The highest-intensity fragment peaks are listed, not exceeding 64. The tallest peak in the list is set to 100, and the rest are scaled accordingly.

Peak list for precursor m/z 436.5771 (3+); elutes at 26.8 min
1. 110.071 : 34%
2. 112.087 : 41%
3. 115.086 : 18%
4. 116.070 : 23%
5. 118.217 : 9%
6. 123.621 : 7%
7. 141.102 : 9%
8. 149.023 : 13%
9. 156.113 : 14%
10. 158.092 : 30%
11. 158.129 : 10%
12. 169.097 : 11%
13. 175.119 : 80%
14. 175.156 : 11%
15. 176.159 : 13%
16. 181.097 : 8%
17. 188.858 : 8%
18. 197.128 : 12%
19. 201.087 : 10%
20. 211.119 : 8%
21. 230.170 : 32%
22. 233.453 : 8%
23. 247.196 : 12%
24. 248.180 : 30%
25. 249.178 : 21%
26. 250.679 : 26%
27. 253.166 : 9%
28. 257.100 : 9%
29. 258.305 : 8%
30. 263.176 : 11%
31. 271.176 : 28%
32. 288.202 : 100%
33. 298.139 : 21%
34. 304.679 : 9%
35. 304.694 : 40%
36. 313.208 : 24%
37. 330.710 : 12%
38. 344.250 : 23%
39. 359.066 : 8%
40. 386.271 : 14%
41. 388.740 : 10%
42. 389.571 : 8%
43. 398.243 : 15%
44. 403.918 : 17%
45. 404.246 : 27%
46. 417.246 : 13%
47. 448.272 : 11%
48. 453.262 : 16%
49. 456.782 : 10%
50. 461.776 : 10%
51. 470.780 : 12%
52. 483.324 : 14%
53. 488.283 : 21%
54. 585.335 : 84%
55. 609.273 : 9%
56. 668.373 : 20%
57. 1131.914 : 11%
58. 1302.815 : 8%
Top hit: (tmt)-RRT(ph)PAEIR (high)
Modified residues: a TMT 6/10/11-plex tag on the N-terminus and phosphorylation on T3
Molecular formula: C49[13C]4H96N18[15N]O17P
Cleavages seen: 6 of 7
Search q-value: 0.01
Observed mass: 1306.709 Da
Residues the ladder does not order: R2-T3
Interpreted peaks:
| m/z | ion |
|---|---|
| 175.119 | y1 |
| 288.202 | y2 |
| 417.246 | y3 |
| 488.283 | y4 |
| 585.335 | y5 |
| 386.271 | b1 |
| 158.092 | y1-NH3 |
| 271.176 | y2-NH3 |
| 668.373 | y6-H3PO4 |
| 263.176 | b2-NH3++ |
| 313.208 | b3-H3PO4++ |
| 461.776 | b6-H3PO4++ |
| 403.918 | parent-H3PO4+++ |
| 141.102 | internal PA-CO |
| 169.097 | internal PA |
| 201.087 | internal AE |
| 298.139 | internal PAE |
| 112.087 | immonium R-NH3 |
| 230.170 | cleaved tag |

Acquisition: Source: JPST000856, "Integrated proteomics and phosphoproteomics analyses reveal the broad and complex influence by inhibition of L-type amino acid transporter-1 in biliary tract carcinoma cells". organism=Homo sapiens. Experimental condition: strain: KKU-213; material: biliary tract cancer cells; extract: IMAC phosphopeptide enrichment. The enzyme used for digestion was trypsin. The instrument was Q Exactive.